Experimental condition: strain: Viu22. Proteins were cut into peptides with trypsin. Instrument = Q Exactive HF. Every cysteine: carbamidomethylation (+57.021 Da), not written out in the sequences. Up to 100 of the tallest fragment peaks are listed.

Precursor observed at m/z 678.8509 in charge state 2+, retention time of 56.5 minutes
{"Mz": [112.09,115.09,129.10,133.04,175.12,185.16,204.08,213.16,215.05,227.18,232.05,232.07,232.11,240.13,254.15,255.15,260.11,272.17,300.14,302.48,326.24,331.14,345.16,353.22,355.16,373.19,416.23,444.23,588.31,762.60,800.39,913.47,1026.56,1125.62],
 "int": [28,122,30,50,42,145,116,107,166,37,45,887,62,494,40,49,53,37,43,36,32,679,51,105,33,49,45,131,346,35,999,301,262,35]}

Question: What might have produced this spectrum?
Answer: ACVILPDAASSPR
ID confidence: near certain, 99%

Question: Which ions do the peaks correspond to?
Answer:
ion	m/z
y1 +R	175.12
y2 +P	272.17
y6	588.31
y8 +PD	800.39
y9 +L	913.47
y10 +I	1026.56
y11 +V	1125.62
b2 +AC	232.07
b3 +V	331.14
b4 +I	444.23
y2-NH3	255.15
a2	204.08
internal VI-CO	185.16
internal VI	213.16
internal IL	227.18
internal CV-CO	232.11
internal CV	260.11
internal VIL	326.24
internal PDAA	355.16
internal CVI	373.19
immonium R-NH3	112.09
immonium C(cam)	133.04

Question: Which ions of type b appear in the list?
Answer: b2, b3 and b4.